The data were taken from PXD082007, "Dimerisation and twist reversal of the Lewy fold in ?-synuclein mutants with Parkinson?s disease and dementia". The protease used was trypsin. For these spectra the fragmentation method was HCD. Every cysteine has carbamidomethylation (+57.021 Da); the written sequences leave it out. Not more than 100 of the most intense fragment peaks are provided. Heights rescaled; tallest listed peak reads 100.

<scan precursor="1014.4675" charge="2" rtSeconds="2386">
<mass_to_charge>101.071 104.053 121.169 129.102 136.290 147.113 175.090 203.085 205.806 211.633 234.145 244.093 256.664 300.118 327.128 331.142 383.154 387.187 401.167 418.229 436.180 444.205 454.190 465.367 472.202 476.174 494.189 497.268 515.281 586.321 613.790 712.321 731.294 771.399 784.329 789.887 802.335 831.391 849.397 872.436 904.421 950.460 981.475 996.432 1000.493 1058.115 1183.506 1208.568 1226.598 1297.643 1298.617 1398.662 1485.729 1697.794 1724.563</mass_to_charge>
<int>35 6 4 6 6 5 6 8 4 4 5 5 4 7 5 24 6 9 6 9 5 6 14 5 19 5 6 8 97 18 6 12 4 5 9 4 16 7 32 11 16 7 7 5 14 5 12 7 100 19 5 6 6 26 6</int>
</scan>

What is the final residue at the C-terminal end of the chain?
K (lysine).

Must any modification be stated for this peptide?
No, nothing to report.

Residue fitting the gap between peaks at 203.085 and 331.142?
The gap amounts to 128.057; the matching residue is glutamine (Q) at residue mass 128.059.

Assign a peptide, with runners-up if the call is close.
MAQPDSTAPEGATGQAPPSSK 99%

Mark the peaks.
immonium Q = 101.071, immonium M = 104.053, y1-H2O = 129.102, y1 = 147.113, a2 = 175.090, b2 = 203.085, y2 = 234.145, int(PDS) = 300.118, b3 = 331.142, int(PDST) = 401.167, y4 = 418.229, int(PDSTA) = 472.202, y5-H2O = 497.268, y5 = 515.281, y6 = 586.321, b7 = 731.294, y8 = 771.399, b8-H2O = 784.329, b8 = 802.335, y18²⁺ = 849.397, y9 = 872.436, y19-H2O²⁺ = 904.421, y11 = 1000.493, y13-H2O = 1208.568, y13 = 1226.598, y14 = 1297.643, y15 = 1398.662, y16 = 1485.729, y18 = 1697.794

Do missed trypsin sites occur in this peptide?
No site was missed.

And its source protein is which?
CaM kinase-like vesicle-associated protein (CAMKV, Q8NCB2), residues 464 to 484.